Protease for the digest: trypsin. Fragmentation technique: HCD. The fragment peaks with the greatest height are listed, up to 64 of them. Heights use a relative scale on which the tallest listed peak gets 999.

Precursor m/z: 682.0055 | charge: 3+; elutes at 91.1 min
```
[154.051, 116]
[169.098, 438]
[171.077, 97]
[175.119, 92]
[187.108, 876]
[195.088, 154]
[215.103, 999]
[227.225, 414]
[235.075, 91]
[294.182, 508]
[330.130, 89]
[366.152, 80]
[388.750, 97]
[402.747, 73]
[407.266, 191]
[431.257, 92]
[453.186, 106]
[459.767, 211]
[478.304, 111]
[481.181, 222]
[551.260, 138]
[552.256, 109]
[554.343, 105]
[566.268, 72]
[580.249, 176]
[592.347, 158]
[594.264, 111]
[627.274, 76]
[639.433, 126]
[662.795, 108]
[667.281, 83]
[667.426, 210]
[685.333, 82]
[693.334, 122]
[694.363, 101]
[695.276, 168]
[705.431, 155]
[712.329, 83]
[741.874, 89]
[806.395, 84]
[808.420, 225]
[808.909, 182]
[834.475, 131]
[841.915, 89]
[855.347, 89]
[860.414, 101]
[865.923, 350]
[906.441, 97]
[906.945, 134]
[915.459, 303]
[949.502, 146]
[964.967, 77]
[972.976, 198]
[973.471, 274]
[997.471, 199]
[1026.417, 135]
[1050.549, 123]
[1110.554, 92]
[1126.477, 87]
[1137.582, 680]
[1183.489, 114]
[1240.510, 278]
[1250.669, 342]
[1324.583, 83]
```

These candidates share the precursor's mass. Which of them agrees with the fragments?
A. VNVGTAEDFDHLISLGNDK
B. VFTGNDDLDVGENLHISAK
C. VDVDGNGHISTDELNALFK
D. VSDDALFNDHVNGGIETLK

C, VDVDGNGHISTDELNALFK.

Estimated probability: 0.99
Fragment assignments:
m/z 294.182: y2+
m/z 407.266: y3+
m/z 478.304: y4+
m/z 592.347: y5+
m/z 705.431: y6+
m/z 834.475: y7+
m/z 949.502: y8+
m/z 1050.549: y9+
m/z 1137.582: y10+
m/z 1250.669: y11+
m/z 694.363: y12++
m/z 865.923: y16++
m/z 915.459: y17++
m/z 972.976: y18++
m/z 215.103: b2+
m/z 906.945: y17-NH3++
m/z 187.108: a2+
m/z 195.088: int GH
m/z 330.130: int DVD
m/z 366.152: int GNGH
m/z 973.471: y18++ M+1